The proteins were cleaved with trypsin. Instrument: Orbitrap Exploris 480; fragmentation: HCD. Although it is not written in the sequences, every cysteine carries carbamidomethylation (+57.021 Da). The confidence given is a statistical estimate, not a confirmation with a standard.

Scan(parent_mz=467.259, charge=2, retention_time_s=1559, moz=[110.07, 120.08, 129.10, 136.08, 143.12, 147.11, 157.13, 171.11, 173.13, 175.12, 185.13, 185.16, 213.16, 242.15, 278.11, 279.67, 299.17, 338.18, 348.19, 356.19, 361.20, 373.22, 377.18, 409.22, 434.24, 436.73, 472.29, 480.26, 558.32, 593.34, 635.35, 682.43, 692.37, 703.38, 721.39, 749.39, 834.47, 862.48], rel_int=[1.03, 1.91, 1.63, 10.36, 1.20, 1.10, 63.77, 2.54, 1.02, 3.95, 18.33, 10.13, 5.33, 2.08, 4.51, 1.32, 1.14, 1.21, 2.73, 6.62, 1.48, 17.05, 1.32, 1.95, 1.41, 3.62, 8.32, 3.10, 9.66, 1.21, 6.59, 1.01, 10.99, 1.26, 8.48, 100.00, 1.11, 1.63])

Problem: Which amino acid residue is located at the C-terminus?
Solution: Arginine (R)

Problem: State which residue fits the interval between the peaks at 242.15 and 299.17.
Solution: gap=57.02; residue=glycine (G); residue mass=57.02

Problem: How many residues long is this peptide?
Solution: It contains 9 residues.

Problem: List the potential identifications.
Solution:
#1 ALGGYVPTR - firm

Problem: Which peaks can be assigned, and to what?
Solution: immonium Y (136.08), internal LG-28 (143.12), a2 (157.13), internal LG (171.11), y1 (175.12), b2 (185.13), b3 (242.15), internal GGY (278.11), b4 (299.17), y3-17 (356.19), y3 (373.22), internal GGYV (377.18), y4 (472.29), y5 (635.35), y6 (692.37), y7 (749.39), y8 (862.48)

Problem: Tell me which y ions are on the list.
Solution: y1, y3, y4, y5, y6, y7 and y8.

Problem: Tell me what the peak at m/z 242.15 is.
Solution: At m/z 242.15 the ion is b3, which denotes the first 3 residues (ALG), charge 1+.

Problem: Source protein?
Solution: Pyruvate dehydrogenase E1 component (aceE, A0AB37X8C8, Streptomyces albidoflavus), residues 474 to 482.